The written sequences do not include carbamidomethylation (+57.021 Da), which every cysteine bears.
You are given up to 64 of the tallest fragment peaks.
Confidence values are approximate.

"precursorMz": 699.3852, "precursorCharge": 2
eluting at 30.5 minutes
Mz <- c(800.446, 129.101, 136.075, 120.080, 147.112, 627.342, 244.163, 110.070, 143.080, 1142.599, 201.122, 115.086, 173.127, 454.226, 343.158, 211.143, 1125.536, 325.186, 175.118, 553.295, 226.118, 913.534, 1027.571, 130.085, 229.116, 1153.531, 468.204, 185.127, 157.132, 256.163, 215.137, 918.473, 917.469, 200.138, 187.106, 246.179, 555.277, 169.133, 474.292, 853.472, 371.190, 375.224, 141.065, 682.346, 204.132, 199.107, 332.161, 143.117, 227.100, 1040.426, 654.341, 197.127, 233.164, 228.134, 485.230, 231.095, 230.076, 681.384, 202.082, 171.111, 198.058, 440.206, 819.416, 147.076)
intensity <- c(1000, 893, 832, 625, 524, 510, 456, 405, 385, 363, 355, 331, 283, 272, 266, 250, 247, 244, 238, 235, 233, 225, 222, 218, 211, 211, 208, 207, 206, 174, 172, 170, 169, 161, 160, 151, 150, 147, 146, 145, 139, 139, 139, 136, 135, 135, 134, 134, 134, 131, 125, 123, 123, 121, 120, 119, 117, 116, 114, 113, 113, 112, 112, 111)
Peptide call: AALDNITPQVEVK
Match probability: 99%
Also possible: none close
PTMs: none | Theoretical neutral mass: 1396.7562 Da | Precursor error: -0.2 ppm | Matched intensity: 41% | Backbone bonds with an ion: 9 of 12 | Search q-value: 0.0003 | Neutral mass: 1396.756 Da
Peak assignments:
800.45  y7+
129.10  y1-H2O+
147.11  y1+
143.08  b2+
1142.60  y10+
115.09  a2+
454.23  internal-PQVE
343.16  internal-LDN
325.19  internal-PQV
553.30  internal-PQVEV
913.53  y8+
1027.57  y9+
130.09  y1-NH3+
468.20  b5-NH3+
256.16  b3+
246.18  y2+
474.29  y4+
371.19  b4+
375.22  y3+
485.23  b5+
681.38  y6-H2O+

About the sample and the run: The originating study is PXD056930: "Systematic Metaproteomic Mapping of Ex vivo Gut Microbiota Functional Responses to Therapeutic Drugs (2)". Conditions of this sample: organism: human gut metagenome; material: feces (ex vivo cultured gut microbiota). Peptides were produced with trypsin as the protease. Peptides were fragmented with HCD and the spectra were recorded on Orbitrap Exploris 480.